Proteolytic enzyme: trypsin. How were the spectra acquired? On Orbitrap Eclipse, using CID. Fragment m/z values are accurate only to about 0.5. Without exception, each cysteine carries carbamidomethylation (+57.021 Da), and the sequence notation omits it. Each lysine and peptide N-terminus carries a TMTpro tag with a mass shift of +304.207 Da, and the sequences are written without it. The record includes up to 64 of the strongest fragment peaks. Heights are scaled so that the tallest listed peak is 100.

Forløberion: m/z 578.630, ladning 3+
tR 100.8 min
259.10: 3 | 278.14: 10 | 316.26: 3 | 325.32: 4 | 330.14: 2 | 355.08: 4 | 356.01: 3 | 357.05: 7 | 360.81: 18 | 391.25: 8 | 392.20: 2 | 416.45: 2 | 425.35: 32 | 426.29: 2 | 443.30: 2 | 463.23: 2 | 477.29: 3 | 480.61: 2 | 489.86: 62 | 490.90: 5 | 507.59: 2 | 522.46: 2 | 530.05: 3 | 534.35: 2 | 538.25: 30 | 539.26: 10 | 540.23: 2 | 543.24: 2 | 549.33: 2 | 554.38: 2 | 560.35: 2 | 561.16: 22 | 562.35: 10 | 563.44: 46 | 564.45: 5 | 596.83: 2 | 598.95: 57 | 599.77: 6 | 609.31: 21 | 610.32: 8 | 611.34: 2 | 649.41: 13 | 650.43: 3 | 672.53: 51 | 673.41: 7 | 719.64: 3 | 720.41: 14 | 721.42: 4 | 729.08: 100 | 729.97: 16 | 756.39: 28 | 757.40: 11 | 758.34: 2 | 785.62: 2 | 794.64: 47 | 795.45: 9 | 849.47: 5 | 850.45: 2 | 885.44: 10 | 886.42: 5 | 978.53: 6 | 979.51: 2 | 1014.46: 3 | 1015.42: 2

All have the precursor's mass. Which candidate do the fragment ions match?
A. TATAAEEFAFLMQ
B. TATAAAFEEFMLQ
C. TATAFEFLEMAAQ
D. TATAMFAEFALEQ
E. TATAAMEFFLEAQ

TATAAEEFAFLMQ, labeled A. Ion types: b and y; matched: 12 for A, 6 for B, 3 for C, 2 for D and 4 for E.

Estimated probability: 99%
Fragment matches:
y(2) 278.14
y(3) 391.25
y(4) 538.25
y(5) 609.31
y(6) 756.39
y(7) 885.44
y(8) 1014.46
b(2) 477.29
b(4) 649.41
b(5) 720.41
b(5)(2+) 360.81
b(6) 849.47
b(6)(2+) 425.35
b(7) 978.53
b(7)(2+) 489.86
b(8)(2+) 563.44
b(9)(2+) 598.95
b(10)(2+) 672.53
b(11)(2+) 729.08
b(12)(2+) 794.64
b(3)-H2O 560.35
y(3) 13C 392.20
y(4) 13C 539.26
y(5) 13C 610.32
b(4) 13C 650.43
b(5) 13C 721.42
y(6) 13C 757.40
b(6) 13C 850.45
y(7) 13C 886.42
b(7) 13C 979.51
y(8) 13C 1015.42